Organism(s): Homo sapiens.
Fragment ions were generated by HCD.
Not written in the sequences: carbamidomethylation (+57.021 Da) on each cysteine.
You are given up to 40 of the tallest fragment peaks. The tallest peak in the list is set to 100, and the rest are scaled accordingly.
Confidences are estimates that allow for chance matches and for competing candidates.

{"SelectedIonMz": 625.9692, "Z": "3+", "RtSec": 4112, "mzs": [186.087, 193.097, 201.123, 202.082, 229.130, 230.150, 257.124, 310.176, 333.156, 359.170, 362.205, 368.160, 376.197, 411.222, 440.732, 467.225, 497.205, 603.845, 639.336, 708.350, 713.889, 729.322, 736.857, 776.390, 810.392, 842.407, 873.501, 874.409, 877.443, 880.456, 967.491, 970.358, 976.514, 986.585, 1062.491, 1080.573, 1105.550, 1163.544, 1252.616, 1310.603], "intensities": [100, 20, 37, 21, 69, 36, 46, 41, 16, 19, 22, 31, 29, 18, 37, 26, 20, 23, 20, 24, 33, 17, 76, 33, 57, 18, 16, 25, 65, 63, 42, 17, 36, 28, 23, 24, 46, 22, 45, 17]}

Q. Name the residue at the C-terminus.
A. It is tyrosine (Y).

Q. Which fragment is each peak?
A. 310.176 [y2+]; 411.222 [y3+]; 639.336 [y5+]; 776.390 [y6+]; 877.443 [y7+]; 976.514 [y8+]; 1105.550 [y9+]; 1252.616 [y10+]; 708.350 [y11++]; 736.857 [y12++]; 810.392 [y13++]; 874.409 [y15++]; 186.087 [b3+]; 257.124 [b4+]; 229.130 [a4+]; 201.123 [int VT]; 230.150 [int TK]; 333.156 [int GAFG]; 368.160 [int FGY]; 467.225 [int EVTH]; 497.205 [int GYFE]

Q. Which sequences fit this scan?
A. GAGAFGYFEVTHDITKY (confident)

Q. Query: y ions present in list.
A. y2, y3, y5, y6, y7, y8, y9, y10, y11, y12, y13 and y15.

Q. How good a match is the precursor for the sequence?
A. Calc. m/z 625.9686, error +1.0 ppm.

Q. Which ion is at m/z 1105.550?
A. At m/z 1105.550 the ion is y9+, which denotes the last 9 residues (EVTHDITKY), charge 1+.